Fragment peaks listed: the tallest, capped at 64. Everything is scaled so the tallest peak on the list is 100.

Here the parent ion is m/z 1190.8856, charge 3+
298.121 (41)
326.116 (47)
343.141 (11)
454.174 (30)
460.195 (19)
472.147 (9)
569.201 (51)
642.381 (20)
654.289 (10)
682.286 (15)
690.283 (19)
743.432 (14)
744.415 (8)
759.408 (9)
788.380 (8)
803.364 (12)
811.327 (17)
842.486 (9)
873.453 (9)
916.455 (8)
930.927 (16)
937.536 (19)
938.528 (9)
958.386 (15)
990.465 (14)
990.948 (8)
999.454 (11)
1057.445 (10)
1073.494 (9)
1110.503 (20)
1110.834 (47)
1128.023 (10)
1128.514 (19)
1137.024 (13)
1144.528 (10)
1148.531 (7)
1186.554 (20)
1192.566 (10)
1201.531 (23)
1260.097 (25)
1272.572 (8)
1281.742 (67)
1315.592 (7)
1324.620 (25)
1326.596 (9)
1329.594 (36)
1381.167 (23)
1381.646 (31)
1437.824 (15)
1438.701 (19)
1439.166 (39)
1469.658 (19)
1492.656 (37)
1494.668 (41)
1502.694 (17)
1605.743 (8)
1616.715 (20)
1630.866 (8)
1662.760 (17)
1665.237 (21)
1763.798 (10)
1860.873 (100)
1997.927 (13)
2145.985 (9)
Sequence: AGLPC(+125.05)QDLEFVQFHPTGIYGAGC(+125.05)LITEGC(+125.05)R - near certain, 99%
Calculated mass: 3569.6418 Da; Mass error: -1.9 ppm; Explained intensity: 68%; From protein: Succinate dehydrogenase [ubiquinone] flavoprotein subunit, mitochondrial (Sdha, Q920L2); Position in protein: 275-304; Order not fixed by the main ion series: A1-L3, Q12-F13, T26-E27, G28-R30
Matched peaks:
- 298.121: int(PC(+125.05)-CO)
- 326.116: int(PC(+125.05))
- 454.174: int(PC(+125.05)Q)
- 460.195: y3
- 472.147: int(C(+125.05)QD)
- 569.201: int(PC(+125.05)QD)
- 682.286: int(PC(+125.05)QDL)
- 690.283: y5
- 803.364: y6
- 811.327: int(PC(+125.05)QDLE)
- 916.455: y7
- 930.927: y16++
- 990.465: y17-H2O++
- 990.948: y17-NH3++
- 999.454: y17++
- 1110.503: y27+++
- 1110.834: y27+++ M+1
- 1128.023: y19-H2O++
- 1128.514: y19-NH3++
- 1137.024: y19++
- 1144.528: y8
- 1186.554: y20++
- 1201.531: y9
- 1260.097: y21++
- 1272.572: y10
- 1315.592: y22-H2O++
- 1324.620: y22++
- 1329.594: y11
- 1381.167: y23++
- 1438.701: y24++
- 1492.656: y12
- 1502.694: y25++
- 1605.743: y13
- 1616.715: y26++
- 1662.760: y14
- 1665.237: y27++
- 1763.798: y15
- 1860.873: y16
- 1997.927: y17
Probably co-isolated: LLLADENGHVGGINLLTAGAMAGVPAASLVTPADVIK, 3+, precursor 1190.31. Ions: y6 642.381, y7 743.432, y13 1281.742, y15 1437.824

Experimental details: Derived from Rattus norvegicus. Peptides were produced with trypsin as the protease. Measurements were performed with Q Exactive HF as the instrument.